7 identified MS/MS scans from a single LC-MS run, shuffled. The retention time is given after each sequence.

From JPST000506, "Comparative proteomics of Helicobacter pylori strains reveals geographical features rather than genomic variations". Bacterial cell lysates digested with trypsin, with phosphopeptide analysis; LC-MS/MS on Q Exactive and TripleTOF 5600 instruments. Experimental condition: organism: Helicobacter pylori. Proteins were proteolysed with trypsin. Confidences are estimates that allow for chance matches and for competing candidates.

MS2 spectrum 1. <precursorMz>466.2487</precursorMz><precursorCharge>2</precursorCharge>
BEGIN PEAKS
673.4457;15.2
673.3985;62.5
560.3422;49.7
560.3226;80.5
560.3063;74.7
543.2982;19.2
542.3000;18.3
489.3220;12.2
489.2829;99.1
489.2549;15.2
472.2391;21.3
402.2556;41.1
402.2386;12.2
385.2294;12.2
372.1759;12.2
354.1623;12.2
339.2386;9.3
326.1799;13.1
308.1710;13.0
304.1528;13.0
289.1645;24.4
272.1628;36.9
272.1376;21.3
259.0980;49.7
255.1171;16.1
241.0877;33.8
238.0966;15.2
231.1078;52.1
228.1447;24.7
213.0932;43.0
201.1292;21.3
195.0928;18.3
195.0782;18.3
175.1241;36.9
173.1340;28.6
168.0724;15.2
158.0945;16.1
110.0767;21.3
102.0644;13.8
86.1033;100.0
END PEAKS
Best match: EEIASINR (prob. 0.99)
Labelled peaks: {"158.0945": "y1-NH3", "272.1376": "y2-NH3", "272.1628": "int. IAS", "289.1645": "y2", "354.1623": "b3-H2O", "372.1759": "b3", "402.2386": "y3", "489.2829": "y4", "542.3000": "y5-H2O", "543.2982": "y5-NH3", "560.3226": "y5", "673.3985": "y6"}
RT: 19.8 min

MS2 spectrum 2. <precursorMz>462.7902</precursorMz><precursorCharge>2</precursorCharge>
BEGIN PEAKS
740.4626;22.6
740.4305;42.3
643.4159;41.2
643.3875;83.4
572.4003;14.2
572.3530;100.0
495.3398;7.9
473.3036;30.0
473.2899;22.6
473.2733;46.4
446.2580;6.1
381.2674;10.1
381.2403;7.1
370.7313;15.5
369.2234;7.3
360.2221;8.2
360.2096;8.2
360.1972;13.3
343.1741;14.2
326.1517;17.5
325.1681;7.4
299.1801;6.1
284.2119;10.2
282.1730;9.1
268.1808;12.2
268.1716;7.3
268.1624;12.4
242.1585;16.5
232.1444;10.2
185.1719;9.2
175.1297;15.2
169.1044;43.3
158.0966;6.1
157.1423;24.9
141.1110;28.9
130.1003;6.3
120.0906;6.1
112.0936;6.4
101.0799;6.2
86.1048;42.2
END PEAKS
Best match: AIPAVLQGR (prob. 0.99)
Labelled peaks: {"232.1444": "y2", "343.1741": "y3-NH3", "360.1972": "y3", "370.7313": "y7^2", "473.2899": "y4", "572.3530": "y5", "643.3875": "y6", "740.4305": "y7"}
RT: 98.2 min

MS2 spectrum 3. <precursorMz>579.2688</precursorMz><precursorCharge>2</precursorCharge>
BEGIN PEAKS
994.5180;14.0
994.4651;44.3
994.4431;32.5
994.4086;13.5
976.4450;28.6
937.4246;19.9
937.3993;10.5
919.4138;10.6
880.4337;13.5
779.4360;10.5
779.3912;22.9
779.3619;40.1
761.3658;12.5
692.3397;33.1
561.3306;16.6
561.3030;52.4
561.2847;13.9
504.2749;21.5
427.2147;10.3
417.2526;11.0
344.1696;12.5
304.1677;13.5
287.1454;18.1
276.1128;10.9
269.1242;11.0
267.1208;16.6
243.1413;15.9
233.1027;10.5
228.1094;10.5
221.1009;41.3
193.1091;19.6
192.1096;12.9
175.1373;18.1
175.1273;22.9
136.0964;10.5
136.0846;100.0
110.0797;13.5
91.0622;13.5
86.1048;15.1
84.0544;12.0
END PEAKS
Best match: YGGTSMGSIER (prob. 0.99)
Labelled peaks: {"417.2526": "y3", "504.2749": "y4", "561.3030": "y5", "692.3397": "y6", "761.3658": "y7-H2O", "779.3619": "y7", "880.4337": "y8", "919.4138": "y9-H2O", "937.4246": "y9", "976.4450": "y10-H2O", "994.4651": "y10"}
RT: 48.0 min

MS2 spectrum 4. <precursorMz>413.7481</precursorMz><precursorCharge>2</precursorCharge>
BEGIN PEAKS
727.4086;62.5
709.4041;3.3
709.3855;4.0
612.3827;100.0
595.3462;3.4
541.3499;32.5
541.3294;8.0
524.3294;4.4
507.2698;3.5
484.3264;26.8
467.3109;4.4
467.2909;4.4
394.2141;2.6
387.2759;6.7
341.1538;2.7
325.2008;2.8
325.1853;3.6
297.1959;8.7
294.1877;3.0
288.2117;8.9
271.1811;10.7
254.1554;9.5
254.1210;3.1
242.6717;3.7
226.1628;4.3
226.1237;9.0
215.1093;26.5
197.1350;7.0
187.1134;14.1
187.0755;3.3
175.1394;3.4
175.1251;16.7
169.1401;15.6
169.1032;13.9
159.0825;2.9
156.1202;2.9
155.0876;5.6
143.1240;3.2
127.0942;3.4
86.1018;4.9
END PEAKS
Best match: VDAGPVLR (prob. 0.99)
Labelled peaks: {"242.6717": "y4^2", "271.1811": "y5^2", "387.2759": "y3", "467.2909": "y4-NH3", "484.3264": "y4", "524.3294": "y5-NH3", "541.3499": "y5", "595.3462": "y6-NH3", "612.3827": "y6", "709.4041": "y7-H2O", "727.4086": "y7"}
RT: 30.3 min

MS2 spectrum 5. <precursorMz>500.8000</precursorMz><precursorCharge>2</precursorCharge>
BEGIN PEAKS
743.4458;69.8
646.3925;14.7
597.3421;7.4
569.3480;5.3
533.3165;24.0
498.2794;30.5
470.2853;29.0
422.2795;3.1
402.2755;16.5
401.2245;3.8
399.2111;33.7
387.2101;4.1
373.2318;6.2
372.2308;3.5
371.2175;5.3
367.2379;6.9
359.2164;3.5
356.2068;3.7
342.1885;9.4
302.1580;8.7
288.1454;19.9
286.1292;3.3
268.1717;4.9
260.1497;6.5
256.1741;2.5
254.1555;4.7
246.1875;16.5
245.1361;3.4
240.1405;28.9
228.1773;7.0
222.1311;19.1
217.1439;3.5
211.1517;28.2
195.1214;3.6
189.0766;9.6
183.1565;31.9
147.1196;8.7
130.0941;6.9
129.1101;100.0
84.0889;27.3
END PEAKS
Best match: EKPLMGVVK (prob. 0.99)
Labelled peaks: {"240.1405": "b2-H2O", "246.1875": "y2", "302.1580": "int. LMG", "342.1885": "int. PLM", "372.2308": "y7^2", "387.2101": "int. MGVV", "399.2111": "int. PLMG", "401.2245": "int. LMGV", "402.2755": "y4", "470.2853": "int. KPLM", "498.2794": "int. PLMGV", "533.3165": "y5", "646.3925": "y6", "743.4458": "y7"}
RT: 39.5 min

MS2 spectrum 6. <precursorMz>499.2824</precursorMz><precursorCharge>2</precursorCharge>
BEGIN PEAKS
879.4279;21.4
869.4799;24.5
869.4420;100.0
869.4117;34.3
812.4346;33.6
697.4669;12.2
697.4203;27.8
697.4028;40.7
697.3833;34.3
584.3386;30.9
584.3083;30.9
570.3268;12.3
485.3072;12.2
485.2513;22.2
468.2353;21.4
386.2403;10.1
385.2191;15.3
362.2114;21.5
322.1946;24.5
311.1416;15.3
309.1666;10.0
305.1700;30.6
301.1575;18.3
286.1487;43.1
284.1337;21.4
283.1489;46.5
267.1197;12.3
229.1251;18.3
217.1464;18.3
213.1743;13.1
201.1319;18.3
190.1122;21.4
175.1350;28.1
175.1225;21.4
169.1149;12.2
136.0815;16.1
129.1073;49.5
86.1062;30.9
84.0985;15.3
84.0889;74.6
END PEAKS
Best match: KGDLVYFR (prob. 0.99)
Labelled peaks: {"485.2513": "y3", "584.3083": "y4", "697.4028": "y5", "812.4346": "y6", "869.4420": "y7"}
RT: 83.7 min

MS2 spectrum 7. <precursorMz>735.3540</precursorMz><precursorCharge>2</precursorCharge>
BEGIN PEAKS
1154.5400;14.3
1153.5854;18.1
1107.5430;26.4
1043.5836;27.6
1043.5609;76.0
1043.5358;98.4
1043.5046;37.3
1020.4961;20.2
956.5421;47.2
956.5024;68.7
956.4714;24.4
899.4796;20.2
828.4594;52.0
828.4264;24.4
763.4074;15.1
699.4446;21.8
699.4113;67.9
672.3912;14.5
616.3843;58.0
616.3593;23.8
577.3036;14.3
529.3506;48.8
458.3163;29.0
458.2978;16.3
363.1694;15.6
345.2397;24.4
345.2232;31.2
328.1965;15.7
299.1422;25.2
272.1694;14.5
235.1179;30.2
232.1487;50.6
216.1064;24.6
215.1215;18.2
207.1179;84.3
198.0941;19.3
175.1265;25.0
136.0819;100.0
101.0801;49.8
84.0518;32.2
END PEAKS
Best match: YAQSGAEM[+15.9949]SALLGR (prob. 0.99)
Labelled peaks: {"328.1965": "y3-NH3", "345.2232": "y3", "363.1694": "b3", "458.3163": "y4", "529.3506": "y5", "616.3843": "y6", "763.4074": "y7", "828.4594": "y8-CH4SO", "1020.4961": "y10", "1107.5430": "y11"}
RT: 82.1 min